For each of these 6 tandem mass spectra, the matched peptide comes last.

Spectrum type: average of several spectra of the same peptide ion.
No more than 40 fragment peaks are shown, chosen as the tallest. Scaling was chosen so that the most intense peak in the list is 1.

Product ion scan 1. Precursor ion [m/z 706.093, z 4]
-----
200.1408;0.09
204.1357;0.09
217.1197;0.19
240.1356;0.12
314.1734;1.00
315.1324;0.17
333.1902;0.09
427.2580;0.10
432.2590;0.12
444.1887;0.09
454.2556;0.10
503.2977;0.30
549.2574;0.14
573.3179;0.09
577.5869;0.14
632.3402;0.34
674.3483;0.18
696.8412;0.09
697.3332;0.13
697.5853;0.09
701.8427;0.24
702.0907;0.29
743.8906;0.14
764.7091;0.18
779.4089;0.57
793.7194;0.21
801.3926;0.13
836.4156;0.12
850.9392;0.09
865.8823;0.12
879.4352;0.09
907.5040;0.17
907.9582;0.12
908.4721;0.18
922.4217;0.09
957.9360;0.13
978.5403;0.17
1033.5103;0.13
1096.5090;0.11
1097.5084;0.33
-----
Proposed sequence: NAEKSPENHNVDHEEIAKFEAVASR, high
Modified residues: none | Theoretical neutral mass: 2820.3427 Da | Bonds covered: 16 of 24 | Order not shown by the fragments: N1-A2, P6-E7, N8-H9, V11-D12, H13-E15, A23-R25
Peak assignments: 314.1734 EIA internal; 779.4089 y7; 632.3402 y6; 503.2977 y5; 702.0907 parent-NH3(4+) 13C; 701.8427 parent-NH3(4+); 793.7194 y21(3+); 764.7091 y20(3+); 908.4721 y16(2+) 13C; 907.5040 y8; 315.1324 b3; 978.5403 y9; 577.5869 b15(3+); 743.8906 y13(2+); 957.9360 b17(2+); 1033.5103 y18(2+); 836.4156 y22(3+); 865.8823 b15(2+); 907.9582 y16(2+); 432.2590 y4; 454.2556 y8(2+); 850.9392 y15(2+); 879.4352 y23(3+); 922.4217 b16(2+); 333.1902 y3; 200.1408 AK internal

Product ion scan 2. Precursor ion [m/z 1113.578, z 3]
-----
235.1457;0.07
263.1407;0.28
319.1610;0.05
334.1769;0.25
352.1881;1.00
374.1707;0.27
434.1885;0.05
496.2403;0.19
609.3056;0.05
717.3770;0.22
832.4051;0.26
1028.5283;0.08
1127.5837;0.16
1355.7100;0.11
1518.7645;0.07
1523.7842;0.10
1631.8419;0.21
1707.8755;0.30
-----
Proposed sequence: NKGVQAMLDAVIDYLPSPVDVPAIN[+0.9840]GILDDGK, fairly high
Modified residues: deamidation on N25 | Theoretical neutral mass: 3337.7116 Da | Bonds covered: 10 of 31 | Order not shown by the fragments: N1-A10, I12-D13, P16-S17, P18-I24, G26-L28, D30-K32
Peak assignments: 1707.8755 y17; 832.4051 y8; 717.3770 y7; 1631.8419 b15; 496.2403 PSPVD internal; 1127.5837 b11; 1355.7100 b13; 1523.7842 y15; 1028.5283 b10; 1518.7645 b14; 319.1610 y3; 434.1885 y4

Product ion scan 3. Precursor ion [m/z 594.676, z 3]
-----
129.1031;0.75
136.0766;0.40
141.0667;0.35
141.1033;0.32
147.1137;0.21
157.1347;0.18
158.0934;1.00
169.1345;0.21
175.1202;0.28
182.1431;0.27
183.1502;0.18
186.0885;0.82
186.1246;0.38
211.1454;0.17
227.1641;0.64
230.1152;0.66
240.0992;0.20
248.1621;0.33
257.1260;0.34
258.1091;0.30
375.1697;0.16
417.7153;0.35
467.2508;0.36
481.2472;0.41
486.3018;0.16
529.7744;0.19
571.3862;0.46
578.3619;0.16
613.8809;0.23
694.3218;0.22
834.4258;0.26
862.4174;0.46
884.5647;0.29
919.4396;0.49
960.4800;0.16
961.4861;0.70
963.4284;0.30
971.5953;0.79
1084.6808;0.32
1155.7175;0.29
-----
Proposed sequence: NAAADLAAISGQKPLITK, high
Modified residues: none | Theoretical neutral mass: 1781.0047 Da | Bonds covered: 10 of 17 | Order not shown by the fragments: N1-A2, A4-L6, G11-K13, P14-I16
Peak assignments: 158.0934 a2; 186.0885 b2; 971.5953 y9; 129.1031 y1-H2O; 571.3862 y5; 257.1260 b3; 248.1621 y2; 1084.6808 y10; 258.1091 AAD internal; 1155.7175 y11; 884.5647 y8; 613.8809 y12(2+); 147.1137 y1; 240.0992 b3-NH3; 486.3018 y9(2+); 578.3619 y11(2+)

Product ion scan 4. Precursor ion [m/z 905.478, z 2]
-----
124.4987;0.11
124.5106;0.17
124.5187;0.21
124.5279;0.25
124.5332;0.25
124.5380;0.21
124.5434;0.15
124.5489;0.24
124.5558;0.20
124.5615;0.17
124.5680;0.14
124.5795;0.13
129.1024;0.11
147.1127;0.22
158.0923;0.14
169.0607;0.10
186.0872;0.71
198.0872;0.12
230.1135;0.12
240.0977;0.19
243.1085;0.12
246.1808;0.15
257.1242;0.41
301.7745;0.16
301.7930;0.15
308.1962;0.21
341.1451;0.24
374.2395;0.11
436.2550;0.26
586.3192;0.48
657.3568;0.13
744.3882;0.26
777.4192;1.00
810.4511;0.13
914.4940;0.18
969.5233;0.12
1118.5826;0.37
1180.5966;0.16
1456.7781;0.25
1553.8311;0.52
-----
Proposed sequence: NAAPPLQGFGISAPDQVK, high
Modified residues: none | Theoretical neutral mass: 1808.9421 Da | Bonds covered: 11 of 17 | Order not shown by the fragments: N1-A2, P5-Q7, G8-F9, G10-I11, P14-D15
Peak assignments: 777.4192 y15(2+); 186.0872 b2; 1553.8311 y15; 586.3192 y5; 257.1242 b3; 1118.5826 y11; 436.2550 PPLQ internal; 744.3882 y7; 1456.7781 y14; 341.1451 PDQ internal; 147.1127 y1; 308.1962 PPL internal; 240.0977 b3-NH3; 914.4940 y9; 246.1808 y2; 158.0923 a2; 657.3568 y6; 129.1024 y1-H2O; 374.2395 y3; 169.0607 b2-NH3

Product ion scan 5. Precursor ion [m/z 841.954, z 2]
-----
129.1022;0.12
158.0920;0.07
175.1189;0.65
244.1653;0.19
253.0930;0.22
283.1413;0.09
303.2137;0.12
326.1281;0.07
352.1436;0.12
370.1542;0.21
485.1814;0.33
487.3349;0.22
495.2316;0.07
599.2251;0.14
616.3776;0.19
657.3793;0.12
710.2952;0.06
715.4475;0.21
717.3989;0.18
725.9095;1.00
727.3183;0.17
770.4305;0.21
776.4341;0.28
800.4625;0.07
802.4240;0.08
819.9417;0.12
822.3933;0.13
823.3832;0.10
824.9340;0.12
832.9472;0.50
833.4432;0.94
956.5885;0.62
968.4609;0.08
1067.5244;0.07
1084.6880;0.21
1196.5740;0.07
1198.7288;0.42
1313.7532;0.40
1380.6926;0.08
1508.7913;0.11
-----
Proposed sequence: MTHDNKLQVEAIKR, high
Modified residues: none | Theoretical neutral mass: 1681.8934 Da | Bonds covered: 11 of 13 | Order not shown by the fragments: L7-Q8, A11-I12
Peak assignments: 725.9095 y12(2+); 833.4432 parent-NH3(2+); 175.1189 y1; 956.5885 y8; 832.9472 parent-H2O(2+); 1198.7288 y10; 1313.7532 y11; 485.1814 b4; 776.4341 y13(2+); 253.0930 HD internal; 487.3349 y4; 1084.6880 y9; 370.1542 b3; 715.4475 y6; 616.3776 y5; 717.3989 y12-NH3(2+); 727.3183 b6; 599.2251 b5; 822.3933 b7-H2O; 657.3793 y11(2+); 303.2137 y2; 352.1436 b3-H2O; 1508.7913 b13; 823.3832 b7-NH3; 968.4609 b8; 1380.6926 b12; 1196.5740 b10; 495.2316 HDNK internal; 1067.5244 b9; 158.0920 y1-NH3; 710.2952 b6-NH3

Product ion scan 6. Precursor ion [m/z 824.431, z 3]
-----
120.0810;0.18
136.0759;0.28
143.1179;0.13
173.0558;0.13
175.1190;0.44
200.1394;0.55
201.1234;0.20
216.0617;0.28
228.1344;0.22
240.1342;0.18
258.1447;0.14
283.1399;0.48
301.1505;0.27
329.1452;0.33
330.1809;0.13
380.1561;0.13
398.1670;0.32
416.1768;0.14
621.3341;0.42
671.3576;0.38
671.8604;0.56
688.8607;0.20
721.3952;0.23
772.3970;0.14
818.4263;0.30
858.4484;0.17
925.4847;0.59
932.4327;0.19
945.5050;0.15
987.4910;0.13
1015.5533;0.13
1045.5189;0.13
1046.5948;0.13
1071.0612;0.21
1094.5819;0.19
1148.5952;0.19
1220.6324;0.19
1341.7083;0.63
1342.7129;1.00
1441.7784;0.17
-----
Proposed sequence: N[+0.9840]LLREEPLEILREEDFVAER, fairly high
Modified residues: deamidation on N1 | Theoretical neutral mass: 2470.2704 Da | Bonds covered: 5 of 19 | Order not shown by the fragments: N1-R4, P7-E9, I10-D15, F16-E19
Peak assignments: 175.1190 y1; 621.3341 y5; 818.4263 parent-H2O(3+); 688.8607 y11(2+); 201.1234 a2; 120.0810 Imm-F; 858.4484 y14(2+); 987.4910 y16(2+)

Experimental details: In terms of species, the sample is from Escherichia coli. Dissociation method: HCD.